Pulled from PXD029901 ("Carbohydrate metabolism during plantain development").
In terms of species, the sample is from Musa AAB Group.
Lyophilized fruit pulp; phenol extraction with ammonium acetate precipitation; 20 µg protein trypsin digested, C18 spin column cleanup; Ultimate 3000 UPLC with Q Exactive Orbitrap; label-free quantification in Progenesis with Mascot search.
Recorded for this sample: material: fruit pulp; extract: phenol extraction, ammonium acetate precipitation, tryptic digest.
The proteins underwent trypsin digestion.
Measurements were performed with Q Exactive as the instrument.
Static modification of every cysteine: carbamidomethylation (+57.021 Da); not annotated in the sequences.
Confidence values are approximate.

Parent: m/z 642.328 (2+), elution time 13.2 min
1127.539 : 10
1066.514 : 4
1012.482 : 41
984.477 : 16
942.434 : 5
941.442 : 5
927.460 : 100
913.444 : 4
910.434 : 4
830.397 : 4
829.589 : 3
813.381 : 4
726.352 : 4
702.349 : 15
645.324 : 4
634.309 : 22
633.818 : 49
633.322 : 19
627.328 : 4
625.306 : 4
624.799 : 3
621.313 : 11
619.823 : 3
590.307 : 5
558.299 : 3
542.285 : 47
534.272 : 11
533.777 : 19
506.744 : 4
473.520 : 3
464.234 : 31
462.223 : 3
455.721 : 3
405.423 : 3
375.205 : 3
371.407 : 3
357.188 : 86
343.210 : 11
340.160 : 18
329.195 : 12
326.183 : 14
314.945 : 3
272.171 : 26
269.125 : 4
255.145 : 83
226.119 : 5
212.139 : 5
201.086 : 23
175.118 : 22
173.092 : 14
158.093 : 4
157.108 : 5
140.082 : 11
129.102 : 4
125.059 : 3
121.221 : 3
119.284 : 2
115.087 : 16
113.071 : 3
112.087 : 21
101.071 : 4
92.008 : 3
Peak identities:
Q immonium 101.07
R-NH3 immonium 112.09
y1-H2O 157.11
y1-NH3 158.09
a2 173.09
y1 175.12
b2 201.09
internal PQ 226.12
y2-NH3 255.15
y2 272.17
y3-NH3 326.18
a3 329.20
b3-NH3 340.16
y3 343.21
b3 357.19
y9-NH3 2+ 455.72
b9-H2O 2+ 462.22
y9 2+ 464.23
b10 2+ 506.74
y10-NH3 2+ 533.78
y10 2+ 542.29
y5 558.30
b6-H2O 621.31
y6-H2O 627.33
prec-H2O 2+ 633.32
prec-NH3 2+ 633.82
y6 645.32
y7 702.35
b7 726.35
b8 813.38
y8 830.40
y9-NH3 910.43
a9 913.44
y9 927.46
b9 941.44
a10 984.48
b10 1012.48
Peptide call: AERPQGSSQAPR, 0.99
Formula: C51H86N20O19 | Matched intensity: 84% | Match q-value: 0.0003 | Observed mass: 1282.641 Da